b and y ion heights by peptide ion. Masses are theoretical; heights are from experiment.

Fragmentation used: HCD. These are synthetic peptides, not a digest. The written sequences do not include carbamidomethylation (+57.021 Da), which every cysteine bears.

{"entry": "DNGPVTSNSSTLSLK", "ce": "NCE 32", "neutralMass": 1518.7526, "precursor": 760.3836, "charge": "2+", "mz_values": [147.113,230.077,260.197,287.099,347.229,384.151,460.313,483.220,561.361,584.267,617.338,645.849,648.393,735.425,849.468,936.500,1037.547,1136.616,1233.668,1290.690], "intensity_values": [9.0,12.0,6.0,8.0,20.0,3.0,8.0,2.0,7.0,1.0,23.0,5.0,9.0,14.0,21.0,61.0,100.0,15.0,11.0,5.0], "assignment": ["y1","b2","y2","b3","y3","b4","y4","b5","y5","b6","y12^2","y13^2","y6","y7","y8","y9","y10","y11","y12","y13"]}

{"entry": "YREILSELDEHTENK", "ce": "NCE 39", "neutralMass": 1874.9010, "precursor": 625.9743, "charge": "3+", "mz_values": [131.081,147.113,246.127,261.156,314.656,320.172,338.195,390.198,449.214,491.246,493.233,562.298,628.305,675.382,693.338,714.354,757.348,762.414,872.374,891.457,985.458,1004.541,1119.568,1248.611], "intensity_values": [2.0,100.0,5.0,48.0,10.0,15.0,6.0,8.0,71.0,50.0,7.0,83.0,31.0,59.0,10.0,6.0,10.0,46.0,20.0,99.0,6.0,7.0,74.0,32.0], "assignment": ["y2^2","y1","y4^2","y2","y5^2","b2","b5^2","y3","b3","y4","y8^2","b4","y5","b5","b11^2","y12^2","y6","b6","y7","b7","y8","b8","b9","b10"]}

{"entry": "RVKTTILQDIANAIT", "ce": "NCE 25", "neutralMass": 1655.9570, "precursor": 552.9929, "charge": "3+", "mz_values": [120.066,233.150,528.314,584.856,620.375,677.396,712.915,769.457], "intensity_values": [12.0,5.0,4.0,9.0,13.0,52.0,100.0,9.0], "assignment": ["y1","y2","b9^2","b10^2","b11^2","b12^2","b13^2","b14^2"]}

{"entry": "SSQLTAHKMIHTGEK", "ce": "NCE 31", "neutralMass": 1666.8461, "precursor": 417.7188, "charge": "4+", "mz_values": [147.113,175.071,217.616,276.155,286.145,303.130,333.177,342.687,360.859,384.538,408.208,412.217,416.214,418.220,434.225,455.915,472.255,527.612,540.785,549.292,571.283,576.303,617.822,626.827,683.369,684.367,815.408,943.503,1080.562,1151.599], "intensity_values": [44.3,54.1,1.6,6.6,14.8,4.9,32.8,4.9,18.0,14.8,11.5,16.4,9.8,49.2,75.4,44.3,27.9,6.6,85.3,11.5,57.4,50.8,22.9,100.0,83.6,37.7,59.0,41.0,3.3,3.3], "assignment": ["y1","b2","y4^2","y2","y5^2","b3","y3","y6^2","y9^3","y10^3","y7^2","b11^3","b4","y11^3","y4","y12^3","y8^2","y14^3","y9^2","b10^2","y5","y10^2","b11^2","y11^2","y12^2","y6","y7","y8","y9","y10"]}

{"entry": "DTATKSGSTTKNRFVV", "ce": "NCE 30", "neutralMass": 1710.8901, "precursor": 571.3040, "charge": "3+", "mz_values": [118.086,217.082,217.155,288.119,381.735,389.167,432.259,482.782,520.324,554.809,598.325,634.367,662.373,674.844,712.896,748.415,762.462,797.913,798.939,849.395,863.510,964.557,1051.589,1078.537,1108.611,1195.643], "intensity_values": [11.0,41.0,5.0,7.0,11.0,10.0,12.0,5.0,4.0,8.0,57.0,46.0,58.0,2.0,81.0,100.0,24.0,10.0,5.0,3.0,12.0,3.0,2.0,2.0,4.0,7.0], "assignment": ["y1","b2","y2","b3","y6^2","b4","y7^2","y8^2","y4","y10^2","y11^2","y5","y12^2","b13^2","y13^2","y14^2","y6","b15^2","y15^2","b9","y7","y8","y9","b11","y10","y11"]}

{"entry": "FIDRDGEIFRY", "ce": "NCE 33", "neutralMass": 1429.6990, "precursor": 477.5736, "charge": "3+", "mz_values": [182.081,261.160,338.182,485.251,528.267,585.781,598.335,642.323,647.315,704.336,727.377,784.399,833.379,899.426,946.463], "intensity_values": [13.0,2.0,3.0,19.0,28.0,100.0,13.0,86.0,1.0,2.0,1.0,6.0,12.0,5.0,2.0], "assignment": ["y1","b2","y2","y3","y8^2","y9^2","y4","y10^2","b5","b6","y5","y6","b7","y7","b8"]}